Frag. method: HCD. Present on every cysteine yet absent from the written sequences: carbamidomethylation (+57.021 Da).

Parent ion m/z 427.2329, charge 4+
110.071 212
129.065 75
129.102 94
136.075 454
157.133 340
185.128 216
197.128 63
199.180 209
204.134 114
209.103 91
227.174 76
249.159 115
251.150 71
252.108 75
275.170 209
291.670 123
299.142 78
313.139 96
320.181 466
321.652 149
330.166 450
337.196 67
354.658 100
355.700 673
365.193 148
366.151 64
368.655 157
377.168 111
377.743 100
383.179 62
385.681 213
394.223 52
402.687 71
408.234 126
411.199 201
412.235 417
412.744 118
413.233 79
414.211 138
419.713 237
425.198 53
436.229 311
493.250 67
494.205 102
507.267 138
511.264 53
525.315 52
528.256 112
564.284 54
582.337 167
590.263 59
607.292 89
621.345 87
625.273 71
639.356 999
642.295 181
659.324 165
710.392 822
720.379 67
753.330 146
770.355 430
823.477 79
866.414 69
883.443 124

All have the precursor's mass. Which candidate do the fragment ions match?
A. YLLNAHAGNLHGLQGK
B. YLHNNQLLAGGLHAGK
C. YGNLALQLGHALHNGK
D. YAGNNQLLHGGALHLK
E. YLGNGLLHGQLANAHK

Which one? B, YLHNNQLLAGGLHAGK.

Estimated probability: 99%
Peaks accounted for: imm(H) (110.07); internal AG (129.07); y1-18 (129.10); imm(Y) (136.08); internal LA-28 (157.13); internal LA (185.13); internal LL-28 (199.18); y2 (204.13); internal HA (209.10); internal LL (227.17); a2 (249.16); internal LH (251.15); internal HN (252.11); y3 (275.17); y6^2+ (291.67); b5-17^2+ (313.14); y7^2+ (320.18); b5^2+ (321.65); y8^2+ (355.70); internal LHN (365.19); internal HNN (366.15); b6-17^2+ (377.17); b6^2+ (385.68); b3 (414.21); y5 (525.32); b4 (528.26); y6 (582.34); b5-17 (625.27); y7 (639.36); b5 (642.30); y8 (710.39); b6-17 (753.33); b6 (770.36); y9 (823.48); b7-17 (866.41); b7 (883.44)